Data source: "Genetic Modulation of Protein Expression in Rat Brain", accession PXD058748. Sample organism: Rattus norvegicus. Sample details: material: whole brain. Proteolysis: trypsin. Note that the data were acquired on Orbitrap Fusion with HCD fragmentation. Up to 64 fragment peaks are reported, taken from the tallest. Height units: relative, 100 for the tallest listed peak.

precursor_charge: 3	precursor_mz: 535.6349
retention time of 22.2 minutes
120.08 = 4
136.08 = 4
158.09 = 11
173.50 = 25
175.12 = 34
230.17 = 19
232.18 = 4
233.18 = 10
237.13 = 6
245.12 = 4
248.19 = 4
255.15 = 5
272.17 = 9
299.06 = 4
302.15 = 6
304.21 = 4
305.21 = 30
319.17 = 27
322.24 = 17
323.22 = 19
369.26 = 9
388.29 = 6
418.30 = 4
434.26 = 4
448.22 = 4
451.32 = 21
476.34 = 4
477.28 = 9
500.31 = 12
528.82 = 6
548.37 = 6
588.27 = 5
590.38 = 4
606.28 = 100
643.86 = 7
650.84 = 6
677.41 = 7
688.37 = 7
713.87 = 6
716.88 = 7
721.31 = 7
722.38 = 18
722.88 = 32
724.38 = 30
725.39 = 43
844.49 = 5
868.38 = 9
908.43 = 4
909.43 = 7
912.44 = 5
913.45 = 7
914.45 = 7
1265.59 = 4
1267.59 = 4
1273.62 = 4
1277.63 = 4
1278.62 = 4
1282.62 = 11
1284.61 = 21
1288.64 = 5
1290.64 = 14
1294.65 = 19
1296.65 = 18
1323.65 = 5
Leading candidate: (+304.21)-K(+304.21)FDGTEGSR
Conf.: 99%
PTMs: a TMTpro tag on the N-terminus and a TMTpro tag on K1 | Elemental formula: C57[13C]14H115N15[15N]4O22 | Error: +0.8 ppm | Explained intensity: 36%
Fragment matches:
120.08 Imm-F
158.09 y1-NH3
175.12 y1
245.12 y2-NH3
302.15 y3-NH3
305.21 intact tag
319.17 y3
369.26 b1^2
448.22 y4
500.31 b3^2
528.82 b4^2
588.27 y6-H2O
606.28 y6
643.86 b6^2
721.31 y7
868.38 y8